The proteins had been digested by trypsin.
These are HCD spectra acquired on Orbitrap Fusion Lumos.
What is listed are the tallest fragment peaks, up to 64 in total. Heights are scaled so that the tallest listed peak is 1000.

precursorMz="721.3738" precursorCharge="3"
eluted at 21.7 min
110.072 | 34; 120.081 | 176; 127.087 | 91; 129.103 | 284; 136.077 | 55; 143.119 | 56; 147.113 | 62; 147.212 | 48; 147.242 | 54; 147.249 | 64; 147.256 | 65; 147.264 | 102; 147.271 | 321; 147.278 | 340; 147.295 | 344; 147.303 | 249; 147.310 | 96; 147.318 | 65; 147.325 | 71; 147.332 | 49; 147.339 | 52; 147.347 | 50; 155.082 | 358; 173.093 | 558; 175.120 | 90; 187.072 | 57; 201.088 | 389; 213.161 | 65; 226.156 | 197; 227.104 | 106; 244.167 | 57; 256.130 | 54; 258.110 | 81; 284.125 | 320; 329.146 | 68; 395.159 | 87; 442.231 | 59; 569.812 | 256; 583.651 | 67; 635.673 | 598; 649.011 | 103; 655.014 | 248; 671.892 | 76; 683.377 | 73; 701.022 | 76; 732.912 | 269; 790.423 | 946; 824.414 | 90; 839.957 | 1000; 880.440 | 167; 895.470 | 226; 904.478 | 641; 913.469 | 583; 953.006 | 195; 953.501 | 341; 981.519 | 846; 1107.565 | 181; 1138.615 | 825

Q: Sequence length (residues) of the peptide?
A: 21 residues long.

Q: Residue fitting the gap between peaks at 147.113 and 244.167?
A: The spacing of 97.054 matches proline (P), whose residue mass is 97.053.

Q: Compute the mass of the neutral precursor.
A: The expression (m/z − 1.00728) × 3 evaluates to 2161.100 Da.

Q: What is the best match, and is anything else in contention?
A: AEGPEVDVNLPKPDVDVSGPK (99%)

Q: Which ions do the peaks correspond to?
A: 147.113 is y1; 244.167 is y2; 913.469 is y9; 1138.615 is y11; 569.812 is y11++; 683.377 is y13++; 732.912 is y14++; 790.423 is y15++; 839.957 is y16++; 904.478 is y17++; 953.006 is y18++; 635.673 is y18+++; 981.519 is y19++; 201.088 is b2; 258.110 is b3; 129.103 is y1-H2O; 226.156 is y2-H2O; 173.093 is a2; 127.087 is GP-CO internal; 155.082 is GP internal; 187.072 is EG internal; 227.104 is PE internal; 284.125 is EGP internal; 329.146 is DVN internal; 442.231 is DVNL internal; 953.501 is y18++ isotope